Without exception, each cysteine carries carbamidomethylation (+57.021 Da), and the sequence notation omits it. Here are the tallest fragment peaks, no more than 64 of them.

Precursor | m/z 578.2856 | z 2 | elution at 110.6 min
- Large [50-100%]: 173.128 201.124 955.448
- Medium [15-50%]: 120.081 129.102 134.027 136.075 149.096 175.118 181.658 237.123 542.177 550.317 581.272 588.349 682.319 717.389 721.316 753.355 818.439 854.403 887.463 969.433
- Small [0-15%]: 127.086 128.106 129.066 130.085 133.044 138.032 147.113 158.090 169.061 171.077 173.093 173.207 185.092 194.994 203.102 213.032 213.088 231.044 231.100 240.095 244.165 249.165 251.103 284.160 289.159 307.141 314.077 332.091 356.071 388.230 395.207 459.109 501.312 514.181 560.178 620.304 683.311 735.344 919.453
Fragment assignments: 175.118 [y1 +R] | 395.207 [y3 +GY] | 581.272 [y5 +GE] | 682.319 [y6 +T] | 753.355 [y7 +A] | 854.403 [y8 +T] | 955.448 [y9 +T] | 201.124 [b2 +TV] | 158.090 [y1-NH3] | 735.344 [y7-H2O] | 284.160 [b3-H2O] | 173.128 [a2] | 173.093 [internal TA] | 185.092 [internal TT-H2O] | 203.102 [internal TT] | 136.075 [immonium Y]
Rank 1: TVTTATGEGYR, 0.99
PTMs: none; Monoisotopic mass: 1154.5568 Da; Mass error: -0.1 ppm; Cleavages seen: 7 of 10; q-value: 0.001; Protein's organism: Mycobacterium tuberculosis; Measured neutral mass: 1154.557 Da

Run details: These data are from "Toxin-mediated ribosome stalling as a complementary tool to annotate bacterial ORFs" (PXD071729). The sample analysed here came from Mycobacterium tuberculosis H37Rv. Proteolytic enzyme: trypsin. Tandem mass spectra were obtained on Orbitrap Eclipse.